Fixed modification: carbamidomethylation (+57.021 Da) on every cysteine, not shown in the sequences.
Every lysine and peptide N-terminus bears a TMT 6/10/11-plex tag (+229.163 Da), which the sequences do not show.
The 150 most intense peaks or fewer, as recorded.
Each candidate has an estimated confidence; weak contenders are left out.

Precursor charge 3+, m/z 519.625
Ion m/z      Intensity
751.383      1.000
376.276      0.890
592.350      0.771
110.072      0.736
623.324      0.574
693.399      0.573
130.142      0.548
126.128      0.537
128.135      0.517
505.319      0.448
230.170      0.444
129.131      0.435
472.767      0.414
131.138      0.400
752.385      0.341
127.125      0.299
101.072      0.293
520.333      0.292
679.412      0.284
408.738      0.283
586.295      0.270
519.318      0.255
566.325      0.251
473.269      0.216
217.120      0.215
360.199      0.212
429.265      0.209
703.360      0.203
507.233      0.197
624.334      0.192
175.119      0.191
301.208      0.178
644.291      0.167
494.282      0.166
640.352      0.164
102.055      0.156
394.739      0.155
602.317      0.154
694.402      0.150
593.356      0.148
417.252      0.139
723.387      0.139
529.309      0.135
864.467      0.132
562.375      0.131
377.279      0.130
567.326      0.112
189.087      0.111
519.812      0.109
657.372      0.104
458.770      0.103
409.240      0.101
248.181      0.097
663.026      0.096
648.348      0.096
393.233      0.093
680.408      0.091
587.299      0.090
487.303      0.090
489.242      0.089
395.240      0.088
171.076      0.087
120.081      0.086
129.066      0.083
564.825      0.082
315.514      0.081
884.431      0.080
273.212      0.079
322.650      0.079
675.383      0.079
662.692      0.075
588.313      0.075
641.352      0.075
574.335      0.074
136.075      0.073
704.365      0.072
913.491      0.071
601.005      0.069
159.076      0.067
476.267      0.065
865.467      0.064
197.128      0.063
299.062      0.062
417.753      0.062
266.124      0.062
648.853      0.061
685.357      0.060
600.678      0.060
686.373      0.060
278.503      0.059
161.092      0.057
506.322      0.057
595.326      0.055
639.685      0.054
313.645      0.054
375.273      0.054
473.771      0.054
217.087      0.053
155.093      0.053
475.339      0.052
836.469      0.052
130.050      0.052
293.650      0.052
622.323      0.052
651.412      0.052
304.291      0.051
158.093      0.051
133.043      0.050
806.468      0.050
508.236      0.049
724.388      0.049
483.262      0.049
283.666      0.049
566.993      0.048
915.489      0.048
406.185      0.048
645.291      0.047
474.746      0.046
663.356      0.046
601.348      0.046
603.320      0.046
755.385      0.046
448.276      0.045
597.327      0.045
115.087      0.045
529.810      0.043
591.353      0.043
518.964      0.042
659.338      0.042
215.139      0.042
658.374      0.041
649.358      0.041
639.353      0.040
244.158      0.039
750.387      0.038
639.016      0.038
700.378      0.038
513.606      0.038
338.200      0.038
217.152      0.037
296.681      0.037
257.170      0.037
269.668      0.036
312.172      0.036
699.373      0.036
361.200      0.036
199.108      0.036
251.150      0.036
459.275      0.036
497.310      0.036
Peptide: YTEQITSEK
Estimated probability: 99%
Modified residues: only the fixed ones
Measured neutral mass: 1555.853 Da
Explained peaks: 376.276 [y1] | 505.319 [y2] | 592.350 [y3] | 296.681 [y3 2+] | 693.399 [y4] | 393.233 [b1] | 494.282 [b2] | 623.324 [b3] | 751.383 [b4] | 864.467 [b5] | 487.303 [y2-H2O] | 244.158 [y2-H2O 2+] | 574.335 [y3-H2O] | 675.383 [y4-H2O] | 338.200 [y4-H2O 2+] | 394.739 [y5-H2O 2+] | 458.770 [y6-H2O 2+] | 476.267 [b2-H2O] | 595.326 [a3] | 723.387 [a4] | 836.469 [a5] | 101.072 [imm. Q] | 102.055 [imm. E] | 136.075 [imm. Y] | 230.170 [tag ion] | 126.128 [reporter] | 127.125 [reporter] | 128.135 [reporter] | 129.131 [reporter] | 130.142 [reporter] | 131.138 [reporter] | 377.279 [y1 13C] | 395.240 [y5-H2O 2+ 13C] | 459.275 [y6-H2O 2+ 13C] | 506.322 [y2 13C] | 593.356 [y3 13C] | 694.402 [y4 13C] | 724.388 [a4 13C] | 752.385 [b4 13C] | 865.467 [b5 13C]

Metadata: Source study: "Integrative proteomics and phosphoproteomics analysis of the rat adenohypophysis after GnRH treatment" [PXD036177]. Organism: Rattus norvegicus. Sample conditions: material: adenohypophysis; multiplexed conditions: negative control and GnRH (gonadorelin) treated. Protease for the digest: trypsin. Fragmentation by HCD; spectra measured on Q Exactive HF.